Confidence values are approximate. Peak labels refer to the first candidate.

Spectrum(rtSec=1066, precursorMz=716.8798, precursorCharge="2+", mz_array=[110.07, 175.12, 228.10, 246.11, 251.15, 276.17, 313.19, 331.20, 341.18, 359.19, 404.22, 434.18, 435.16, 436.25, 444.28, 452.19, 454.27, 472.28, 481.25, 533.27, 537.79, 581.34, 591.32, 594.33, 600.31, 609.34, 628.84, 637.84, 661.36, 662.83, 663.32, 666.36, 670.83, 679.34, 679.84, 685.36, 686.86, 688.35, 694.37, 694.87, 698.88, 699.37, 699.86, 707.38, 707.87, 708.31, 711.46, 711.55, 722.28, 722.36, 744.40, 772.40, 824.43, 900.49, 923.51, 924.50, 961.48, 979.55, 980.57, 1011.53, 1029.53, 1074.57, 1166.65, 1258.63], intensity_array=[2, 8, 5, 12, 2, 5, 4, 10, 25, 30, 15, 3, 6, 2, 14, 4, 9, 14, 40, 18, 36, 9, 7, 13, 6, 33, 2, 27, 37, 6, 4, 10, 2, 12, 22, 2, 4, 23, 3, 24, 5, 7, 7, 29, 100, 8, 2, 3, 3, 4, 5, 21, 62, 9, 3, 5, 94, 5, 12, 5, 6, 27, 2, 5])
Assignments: y1 +R 175.12 | y2 +T 276.17 | y3 +Q 404.22 | y4 +E 533.27 | y5 +K 661.36 | y6 +Y 824.43 | y7 +H 961.48 | y7++ 481.25 | y8 +I 1074.57 | y8++ 537.79 | y9++ +I 594.33 | y10++ +S 637.84 | y11++ +G 666.36 | b3 +TGS 246.11 | b4 +I 359.19 | b5 +I 472.28 | b6 +H 609.34 | b7 +Y 772.40 | b8 +K 900.49 | y10-H2O++ 628.84 | b3-H2O 228.10 | b4-H2O 341.18 | b5-H2O 454.27 | b6-H2O 591.32 | b9-H2O 1011.53 | a4 331.20 | a5 444.28 | a6 581.34 | a7 744.40 | prec-H2O++ 707.87 | internal IH 251.15 | imm(H) 110.07
Likeliest peptide: TGSIIHYKEQTR [very high]
Elemental formula: C62H101N19O20
Calculated monoisotopic mass: 1431.7470 Da
Precursor error: -1.4 ppm
Bond coverage: 11 of 11
Neutral mass: 1431.745 Da

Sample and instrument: The sample: run type: standard. How were the ions fragmented? By HCD. Origin: chemical peptide synthesis.